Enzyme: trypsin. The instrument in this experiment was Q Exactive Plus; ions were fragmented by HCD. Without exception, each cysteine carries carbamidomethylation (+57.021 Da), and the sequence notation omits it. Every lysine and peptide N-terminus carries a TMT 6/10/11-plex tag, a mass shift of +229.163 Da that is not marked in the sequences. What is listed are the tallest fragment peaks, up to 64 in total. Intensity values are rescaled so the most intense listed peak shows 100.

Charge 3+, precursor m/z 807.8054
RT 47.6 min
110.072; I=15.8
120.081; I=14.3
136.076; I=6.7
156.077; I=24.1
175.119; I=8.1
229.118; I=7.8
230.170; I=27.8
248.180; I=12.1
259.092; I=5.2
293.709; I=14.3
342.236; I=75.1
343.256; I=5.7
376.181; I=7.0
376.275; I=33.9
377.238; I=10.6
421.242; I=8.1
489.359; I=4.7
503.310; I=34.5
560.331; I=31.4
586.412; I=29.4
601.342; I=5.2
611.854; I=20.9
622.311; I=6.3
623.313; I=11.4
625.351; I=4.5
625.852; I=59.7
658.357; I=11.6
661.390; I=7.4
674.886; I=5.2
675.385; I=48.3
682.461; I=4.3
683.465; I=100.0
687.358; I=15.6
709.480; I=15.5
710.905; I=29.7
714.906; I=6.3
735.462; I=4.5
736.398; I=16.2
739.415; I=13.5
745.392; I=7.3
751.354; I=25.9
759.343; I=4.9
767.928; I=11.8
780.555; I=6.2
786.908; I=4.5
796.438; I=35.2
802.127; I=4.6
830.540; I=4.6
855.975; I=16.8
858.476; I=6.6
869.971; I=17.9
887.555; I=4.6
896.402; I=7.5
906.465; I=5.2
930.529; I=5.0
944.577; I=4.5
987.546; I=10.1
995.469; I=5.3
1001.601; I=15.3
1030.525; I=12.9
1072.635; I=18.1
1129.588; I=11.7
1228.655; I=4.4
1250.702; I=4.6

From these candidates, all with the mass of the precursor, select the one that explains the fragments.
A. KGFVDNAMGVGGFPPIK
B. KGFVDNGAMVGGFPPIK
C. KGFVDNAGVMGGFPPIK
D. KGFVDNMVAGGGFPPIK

The answer is KGFVDNMVAGGGFPPIK, option D. Looking at matched b and y ions, we get 15 for A, 15 for B, 15 for C and 21 for D.

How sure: 0.99
Ion assignments: 120.08 is immonium F; 230.17 is tag ion; 293.71 is y3++; 342.24 is y4++; 376.28 is y1; 489.36 is y2; 503.31 is b5++; 560.33 is b6++; 586.41 is y3; 625.85 is b7++; 675.39 is b8++; 683.47 is y4; 710.91 is b9++; 739.42 is b10++; 767.93 is b11++; 796.44 is b12++; 802.13 is precursor-NH3+++; 830.54 is y5; 869.97 is b13++; 887.56 is y6; 944.58 is y7; 1001.60 is y8; 1072.64 is y9; 1250.70 is b7